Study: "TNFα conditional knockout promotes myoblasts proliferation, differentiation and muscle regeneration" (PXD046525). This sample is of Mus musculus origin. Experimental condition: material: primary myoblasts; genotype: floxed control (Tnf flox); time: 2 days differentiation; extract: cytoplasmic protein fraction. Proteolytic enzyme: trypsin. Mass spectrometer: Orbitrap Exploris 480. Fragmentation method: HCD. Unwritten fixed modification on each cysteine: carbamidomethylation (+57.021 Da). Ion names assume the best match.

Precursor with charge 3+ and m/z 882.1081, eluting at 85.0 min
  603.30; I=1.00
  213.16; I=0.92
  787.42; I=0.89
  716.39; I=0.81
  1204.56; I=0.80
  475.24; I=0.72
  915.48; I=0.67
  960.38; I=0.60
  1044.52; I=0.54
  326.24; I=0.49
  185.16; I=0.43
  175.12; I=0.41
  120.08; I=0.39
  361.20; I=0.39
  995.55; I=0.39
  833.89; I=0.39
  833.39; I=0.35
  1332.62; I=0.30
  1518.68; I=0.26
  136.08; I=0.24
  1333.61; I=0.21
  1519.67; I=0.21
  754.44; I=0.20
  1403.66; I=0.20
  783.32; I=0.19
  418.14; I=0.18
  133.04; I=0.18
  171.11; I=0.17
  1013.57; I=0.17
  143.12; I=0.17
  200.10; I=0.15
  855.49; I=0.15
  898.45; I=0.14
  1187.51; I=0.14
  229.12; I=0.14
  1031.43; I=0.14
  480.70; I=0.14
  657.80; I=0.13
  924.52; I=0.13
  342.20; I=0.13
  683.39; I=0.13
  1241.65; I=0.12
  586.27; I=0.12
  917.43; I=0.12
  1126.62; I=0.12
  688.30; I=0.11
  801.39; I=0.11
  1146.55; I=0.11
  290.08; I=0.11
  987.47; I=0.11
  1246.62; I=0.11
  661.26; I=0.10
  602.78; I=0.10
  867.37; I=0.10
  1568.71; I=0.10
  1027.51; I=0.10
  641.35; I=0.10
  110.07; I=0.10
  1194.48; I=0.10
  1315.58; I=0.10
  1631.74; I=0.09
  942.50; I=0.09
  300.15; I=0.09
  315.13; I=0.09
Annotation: y1 +R (175.12), y2 +W (361.20), y3 +N (475.24), y4 +Q (603.30), y5 +L (716.39), y6 +A (787.42), y7 +Q (915.48), y8 +E (1044.52), y9 +C (1204.56), y9^2+ (602.78), y10 +Q (1332.62), y11 +A (1403.66), y12 +D (1518.68), y13 +L (1631.74), b2 +VL (213.16), b3 +I (326.24), b6 +LDE (683.39), b7 +A (754.44), b8 +T (855.49), b9 +S (942.50), b10 +A (1013.57), b11 +L (1126.62), b12 +D (1241.65), y4-NH3 (586.27), y7-NH3 (898.45), y8-NH3 (1027.51), y9-NH3 (1187.51), y10-NH3 (1315.58), y10-H2O^2+ (657.80), b10-H2O (995.55), a2 (185.16), int(AQ) (200.10), int(LD) (229.12), int(CE) (290.08), int(DAQ) (315.13), int(ILD) (342.20), int(QCE) (418.14), imm(C(cam)) (133.04)
Plausible peptides:
1) VLILDEATSALDAQCEQALQNWR, 99%
Mods: only the fixed ones
Error: +2.3 ppm
Cleavages seen: 19 of 22
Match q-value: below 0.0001
Measured neutral mass: 2643.302 Da